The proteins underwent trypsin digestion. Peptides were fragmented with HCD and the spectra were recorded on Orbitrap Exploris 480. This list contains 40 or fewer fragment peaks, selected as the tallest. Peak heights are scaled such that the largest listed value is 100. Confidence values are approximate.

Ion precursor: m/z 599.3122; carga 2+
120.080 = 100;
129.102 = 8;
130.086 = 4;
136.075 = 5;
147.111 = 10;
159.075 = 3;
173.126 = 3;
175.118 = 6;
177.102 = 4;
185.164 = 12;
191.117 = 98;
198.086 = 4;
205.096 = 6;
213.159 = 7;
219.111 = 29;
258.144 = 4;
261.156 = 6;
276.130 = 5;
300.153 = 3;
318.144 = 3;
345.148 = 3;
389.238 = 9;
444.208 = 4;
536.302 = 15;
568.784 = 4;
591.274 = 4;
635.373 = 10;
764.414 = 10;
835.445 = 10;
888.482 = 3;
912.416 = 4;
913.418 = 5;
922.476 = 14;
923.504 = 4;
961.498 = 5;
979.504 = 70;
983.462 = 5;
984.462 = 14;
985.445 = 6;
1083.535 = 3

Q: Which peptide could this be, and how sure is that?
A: AFGSAEVFLEK
Probability: 99%
Also possible: none

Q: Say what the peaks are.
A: 147.111 [y(1)], 389.238 [y(3)], 536.302 [y(4)], 635.373 [y(5)], 764.414 [y(6)], 835.445 [y(7)], 979.504 [y(9)], 219.111 [b(2)], 276.130 [b(3)], 922.476 [b(9)], 129.102 [y(1)-H2O], 130.086 [y(1)-NH3], 258.144 [y(2)-H2O], 961.498 [y(9)-H2O], 345.148 [b(4)-H2O], 191.117 [a(2)], 159.075 [internal SA], 177.102 [internal FG-CO], 205.096 [internal FG], 261.156 [internal FL], 300.153 [internal AEV], 120.080 [Imm-F]

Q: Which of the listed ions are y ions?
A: y1, y3, y4, y5, y6, y7 and y9.

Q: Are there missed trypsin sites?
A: Missed cleavages: none.

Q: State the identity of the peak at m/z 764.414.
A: For m/z 764.414, the assignment is y(6): the last 6 residues (EVFLEK), charge 1+.